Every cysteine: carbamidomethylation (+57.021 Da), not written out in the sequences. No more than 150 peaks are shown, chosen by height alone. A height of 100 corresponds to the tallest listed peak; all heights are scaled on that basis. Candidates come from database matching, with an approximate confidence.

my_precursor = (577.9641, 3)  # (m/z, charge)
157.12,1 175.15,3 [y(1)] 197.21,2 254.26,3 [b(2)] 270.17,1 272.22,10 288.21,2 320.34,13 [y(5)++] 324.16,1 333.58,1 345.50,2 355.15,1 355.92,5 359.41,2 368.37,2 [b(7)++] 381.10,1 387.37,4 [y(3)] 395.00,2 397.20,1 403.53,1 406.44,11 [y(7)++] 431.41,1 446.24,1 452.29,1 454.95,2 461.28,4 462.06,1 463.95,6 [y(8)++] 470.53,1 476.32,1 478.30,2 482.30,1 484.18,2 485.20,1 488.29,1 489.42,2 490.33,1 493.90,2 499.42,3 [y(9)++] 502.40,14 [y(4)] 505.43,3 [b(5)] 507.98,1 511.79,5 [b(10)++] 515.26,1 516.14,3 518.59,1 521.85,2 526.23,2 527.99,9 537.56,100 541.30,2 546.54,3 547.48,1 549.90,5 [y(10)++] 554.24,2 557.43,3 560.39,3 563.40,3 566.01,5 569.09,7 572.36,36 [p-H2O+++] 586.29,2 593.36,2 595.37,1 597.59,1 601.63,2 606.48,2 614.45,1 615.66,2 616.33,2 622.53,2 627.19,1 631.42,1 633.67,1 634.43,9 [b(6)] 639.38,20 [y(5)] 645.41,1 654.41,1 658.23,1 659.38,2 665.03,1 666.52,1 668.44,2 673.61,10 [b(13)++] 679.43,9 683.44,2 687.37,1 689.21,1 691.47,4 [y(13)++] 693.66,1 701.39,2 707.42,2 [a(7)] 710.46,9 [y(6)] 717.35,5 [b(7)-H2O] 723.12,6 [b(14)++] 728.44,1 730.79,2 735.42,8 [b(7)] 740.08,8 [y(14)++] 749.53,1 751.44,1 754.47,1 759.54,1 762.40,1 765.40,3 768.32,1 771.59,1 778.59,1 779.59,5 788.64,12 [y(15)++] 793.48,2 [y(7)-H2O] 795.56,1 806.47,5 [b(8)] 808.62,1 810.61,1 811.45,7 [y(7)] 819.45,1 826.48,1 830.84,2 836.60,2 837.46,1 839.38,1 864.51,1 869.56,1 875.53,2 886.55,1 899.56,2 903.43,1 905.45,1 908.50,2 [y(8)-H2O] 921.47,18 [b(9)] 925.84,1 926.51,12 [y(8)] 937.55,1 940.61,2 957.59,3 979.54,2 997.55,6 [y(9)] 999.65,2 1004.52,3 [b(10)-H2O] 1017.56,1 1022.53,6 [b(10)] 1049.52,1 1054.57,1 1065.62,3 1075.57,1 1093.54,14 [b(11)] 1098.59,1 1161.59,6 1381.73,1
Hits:
#1 RPPPGETADTAHDVIR (98%)
Modified residues: none; Molecular formula: C73H118N24O25; Calculated monoisotopic mass: 1730.8700 Da; Precursor mass error: +0.3 ppm; Matched intensity: 46%; Cleavages seen: 14 of 15; Stretches of unproven order: P4-G5

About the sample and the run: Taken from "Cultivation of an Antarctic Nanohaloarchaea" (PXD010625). Sample conditions: run type: fraction series; organism: Candidatus Nanohaloarchaeum antarcticus with Halorubrum lacusprofundi (enrichment co-culture); material: cells (whole cell protein extract); extract: SDS-PAGE gel slice, in-gel trypsin digest; fraction: gel slice below 52 kDa. The peptides come from proteins digested with trypsin. The instrument used was Orbitrap Fusion Lumos. Low-resolution MS/MS; allow 0.5 m/z on fragment masses.